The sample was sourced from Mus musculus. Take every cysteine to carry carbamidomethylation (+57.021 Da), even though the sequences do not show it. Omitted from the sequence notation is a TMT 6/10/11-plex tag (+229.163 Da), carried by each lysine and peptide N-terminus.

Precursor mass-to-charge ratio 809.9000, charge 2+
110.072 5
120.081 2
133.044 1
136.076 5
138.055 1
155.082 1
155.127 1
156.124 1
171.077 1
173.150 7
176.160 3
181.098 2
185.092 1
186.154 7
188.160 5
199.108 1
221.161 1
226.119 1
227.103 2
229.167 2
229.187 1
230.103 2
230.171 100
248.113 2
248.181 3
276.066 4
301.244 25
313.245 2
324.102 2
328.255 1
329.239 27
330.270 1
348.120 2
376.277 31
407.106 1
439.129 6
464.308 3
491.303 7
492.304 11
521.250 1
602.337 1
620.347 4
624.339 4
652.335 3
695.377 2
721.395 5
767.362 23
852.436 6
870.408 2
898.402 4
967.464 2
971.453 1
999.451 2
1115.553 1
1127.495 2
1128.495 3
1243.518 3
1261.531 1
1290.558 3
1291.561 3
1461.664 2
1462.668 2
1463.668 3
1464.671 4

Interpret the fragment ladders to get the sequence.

A neutral mass of 1617.785 Da follows from the precursor at m/z 809.9000 with charge 2+.

y ladder, read from the C-terminal end, beginning with water plus a proton (19.018):
y1 376.277: +357.259 = K(+229.16)
y2 491.303: +115.026 = D
y3 620.347: +129.044 = E
y4 721.395: +101.048 = T
y5 852.436: +131.041 = M
y6 967.464: +115.028 = perhaps D
y7 1127.495: +160.031 = C(+57.02)
y8 1290.558: +163.063 = Y
The gap from the last y ion to the whole peptide (MH+) is 328.23, which corresponds to V with the terminal +229.16

Starting from a proton (1.007), the b series reads from the N-terminus:
b1 329.239: +328.232 = V with the terminal +229.16
b2 492.304: +163.065 = Y
b3 652.335: +160.031 = C(+57.02)
b4 767.362: +115.027 = perhaps D
b5 898.402: +131.040 = M
b6 999.451: +101.049 = T
b7 1128.495: +129.044 = E
b8 1243.518: +115.023 = D
From the final b ion to the whole peptide (MH+ minus water): 357.26 = K(+229.16)

From these steps alone: VYC[115.027]MTEDK.

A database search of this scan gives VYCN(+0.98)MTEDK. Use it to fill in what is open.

115.027 = N(+0.98) (calculated 115.027)
Its calculated mass is 1617.778 Da, and the precursor gives 1617.785.

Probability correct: 0.99
Peak annotations: 230.171 [cleaved tag], 376.277 [y1], 329.239 [b1], 301.244 [a1], 767.362 [b4], 492.304 [b2], 491.303 [y2], 852.436 [y5], 439.129 [int. YCN(+0.98)], 136.076 [immonium Y], 721.395 [y4], 620.347 [y3], 276.066 [int. CN(+0.98)], 624.339 [a3], 898.402 [b5], 464.308 [a2], 1243.518 [b8], 652.335 [b3], 1291.561 [y8 13C], 1128.495 [b7], 1290.558 [y8], 1127.495 [y7], 999.451 [b6], 967.464 [y6], 324.102 [int. YC], 348.120 [int. N(+0.98)MT], 870.408 [a5], 407.106 [int. CN(+0.98)M], 133.044 [immonium C(cam)], 971.453 [a6], 602.337 [y3-18]